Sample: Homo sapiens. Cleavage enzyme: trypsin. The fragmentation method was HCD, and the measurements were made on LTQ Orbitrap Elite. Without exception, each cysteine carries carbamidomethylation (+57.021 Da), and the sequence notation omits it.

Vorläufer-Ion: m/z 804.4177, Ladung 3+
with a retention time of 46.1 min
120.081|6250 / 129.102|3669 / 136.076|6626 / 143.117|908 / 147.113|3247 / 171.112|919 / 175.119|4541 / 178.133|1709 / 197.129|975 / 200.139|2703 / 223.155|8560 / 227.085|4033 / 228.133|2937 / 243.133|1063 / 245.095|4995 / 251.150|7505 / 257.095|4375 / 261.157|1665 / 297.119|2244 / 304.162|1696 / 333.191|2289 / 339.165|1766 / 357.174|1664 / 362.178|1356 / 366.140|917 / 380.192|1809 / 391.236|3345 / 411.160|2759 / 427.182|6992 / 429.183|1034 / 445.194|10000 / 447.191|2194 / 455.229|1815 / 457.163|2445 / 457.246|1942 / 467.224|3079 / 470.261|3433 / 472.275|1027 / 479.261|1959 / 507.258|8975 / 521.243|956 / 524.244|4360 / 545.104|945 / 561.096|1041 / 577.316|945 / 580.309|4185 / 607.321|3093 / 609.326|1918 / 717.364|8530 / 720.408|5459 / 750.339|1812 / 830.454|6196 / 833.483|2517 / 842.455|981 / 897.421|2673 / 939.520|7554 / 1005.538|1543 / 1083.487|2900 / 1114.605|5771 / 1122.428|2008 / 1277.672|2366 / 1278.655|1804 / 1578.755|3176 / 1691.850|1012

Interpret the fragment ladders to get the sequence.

With m/z 804.4177 and charge 3+, the precursor has a neutral mass of 2410.231 Da.

y ladder, starting at 19.018 for water plus a proton, read from the C-terminus:
y1 175.119: +156.101 = R
y2 304.162: +129.043 = E
y3 467.224: +163.062 = Y
y4 580.309: +113.085 = L/I
y5 717.364: +137.055 = H
y6 830.454: +113.090 = L/I
y 1114.605: +284.151 = a gap that could be Q + R
y 1277.672: +163.067 = Y
y 1578.755: +301.083 = an unread stretch
y 1691.850: +113.095 = L/I
Last y ion to MH+: 719.39 = an unread stretch

b fragments, read from the N-terminus, starting with one proton (1.007):
b2 251.150: +250.143 = a gap that could be H + L/I
b3 380.192: +129.042 = E
b4 479.261: +99.069 = V
b5 607.321: +128.060 = Q
b6 720.408: +113.087 = L/I
b7 833.483: +113.075 = L/I
b9 1005.538: +172.055 = a gap that could be D + G

b 1005.538 plus y 1277.672 differs from the neutral mass plus two protons by 129.04 = a mass that would fit E

Together the steps give <250.143>EVQLL<172.055><129.04>Y<284.151>LHLYER, with each open stretch written as its mass. L = Leu or Ile.

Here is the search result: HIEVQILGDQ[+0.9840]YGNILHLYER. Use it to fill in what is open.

HI weighs 250.143, for the gap of 250.143.
GD weighs 172.048, for the gap of 172.055.
Q[+0.9840] weighs 129.043, for the gap of 129.04.
GNI weighs 284.148, for the gap of 284.151.
The peptide's calculated mass is 2410.228 Da.

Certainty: highly likely, 85%
Alternative assignments: HIEVQILGDQYGNILHLYER as its M+1 isotope, less likely, 5%
Fragment ions for the first candidate: 175.119 = y1, 304.162 = y2, 467.224 = y3, 580.309 = y4, 717.364 = y5, 830.454 = y6, 472.275 = y7^2, 1114.605 = y9, 1277.672 = y10, 1578.755 = y13, 1691.850 = y14, 251.150 = b2, 380.192 = b3, 479.261 = b4, 607.321 = b5, 720.408 = b6, 833.483 = b7, 1005.538 = b9, 362.178 = b3-H2O, 223.155 = a2, 470.261 = internal-IEVQ, 136.076 = imm. Y